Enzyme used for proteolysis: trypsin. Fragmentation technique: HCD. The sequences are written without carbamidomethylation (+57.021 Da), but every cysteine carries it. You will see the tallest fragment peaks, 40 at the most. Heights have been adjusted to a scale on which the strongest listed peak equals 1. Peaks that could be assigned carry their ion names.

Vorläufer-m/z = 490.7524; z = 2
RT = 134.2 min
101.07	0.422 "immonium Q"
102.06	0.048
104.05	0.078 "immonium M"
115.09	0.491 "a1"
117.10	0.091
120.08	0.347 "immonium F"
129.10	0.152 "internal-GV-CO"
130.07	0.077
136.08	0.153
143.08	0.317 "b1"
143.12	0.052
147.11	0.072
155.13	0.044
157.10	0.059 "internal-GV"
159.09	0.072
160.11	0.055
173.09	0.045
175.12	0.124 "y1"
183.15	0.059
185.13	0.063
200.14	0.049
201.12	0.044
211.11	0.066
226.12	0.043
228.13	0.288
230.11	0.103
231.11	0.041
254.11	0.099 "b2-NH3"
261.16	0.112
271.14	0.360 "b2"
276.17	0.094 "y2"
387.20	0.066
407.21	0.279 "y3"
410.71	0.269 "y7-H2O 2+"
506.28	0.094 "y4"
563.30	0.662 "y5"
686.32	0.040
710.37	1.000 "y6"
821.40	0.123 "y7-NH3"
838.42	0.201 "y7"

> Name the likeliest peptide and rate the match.
(+43.01)-VQFGVMTR (prob. 99%)

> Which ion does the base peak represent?
The identity of the m/z 710.37 peak is y6: the last 6 residues (FGVMTR), charge 1+.

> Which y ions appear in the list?
y1, y2, y3, y4, y5, y6 and y7.

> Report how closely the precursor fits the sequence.
With a calculated m/z of 490.7527, the error comes to -0.7 ppm.